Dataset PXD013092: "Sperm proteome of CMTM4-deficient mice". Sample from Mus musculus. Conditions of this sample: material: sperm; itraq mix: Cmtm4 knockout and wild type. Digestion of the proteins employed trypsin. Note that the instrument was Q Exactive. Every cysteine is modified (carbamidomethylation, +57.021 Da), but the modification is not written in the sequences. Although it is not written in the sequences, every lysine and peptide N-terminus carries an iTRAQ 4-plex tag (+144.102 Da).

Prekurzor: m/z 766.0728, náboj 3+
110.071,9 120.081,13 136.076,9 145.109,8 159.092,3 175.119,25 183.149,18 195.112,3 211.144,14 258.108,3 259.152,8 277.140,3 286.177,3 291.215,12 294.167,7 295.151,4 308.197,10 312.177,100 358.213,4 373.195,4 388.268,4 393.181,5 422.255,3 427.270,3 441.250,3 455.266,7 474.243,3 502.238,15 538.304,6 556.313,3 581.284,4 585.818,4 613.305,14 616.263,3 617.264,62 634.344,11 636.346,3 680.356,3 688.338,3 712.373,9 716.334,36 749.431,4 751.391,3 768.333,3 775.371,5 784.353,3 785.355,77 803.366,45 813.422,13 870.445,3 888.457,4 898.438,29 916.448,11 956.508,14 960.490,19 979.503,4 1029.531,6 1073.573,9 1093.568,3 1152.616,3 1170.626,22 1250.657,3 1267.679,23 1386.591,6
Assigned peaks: 175.119 y1 +R; 312.177 y2 +H; 613.305 y5 +SVD; 712.373 y6 +V; 813.422 y7 +T; 960.490 y8 +F; 1073.573 y9 +L; 1170.626 y10 +P; 585.818 y10(2+); 1267.679 y11 +P; 634.344 y11(2+); 259.152 b1 +N; 373.195 b2 +N; 502.238 b3 +E; 617.264 b4 +D; 716.334 b5 +V; 803.366 b6 +S; 916.448 b7 +I; 1029.531 b8 +I; 294.167 y2-18; 295.151 y2-17; 1152.616 y10-18; 1250.657 y11-17; 785.355 b6-18; 898.438 b7-18; 474.243 a3; 688.338 a5; 775.371 a6; 888.457 a7; 183.149 int(IP-28); 195.112 int(PP); 211.144 int(IP); 286.177 int(VSV); 308.197 int(IPP); 358.213 int(PLF); 455.266 int(PPLF); 556.313 int(PPLFT); 110.071 imm. H; 120.081 imm. F; 145.109 tag ion
Call: NNEDVSIIPPLFTVSVDHR (prob. 99%)
Calculated monoisotopic mass: 2295.1981 Da | Precursor error: -0.7 ppm | Share of listed intensity explained: 86% | Bond coverage: 16 of 18 | Species: Mus musculus | Neutral mass: 2295.197 Da | Stretches of unproven order: S15-D17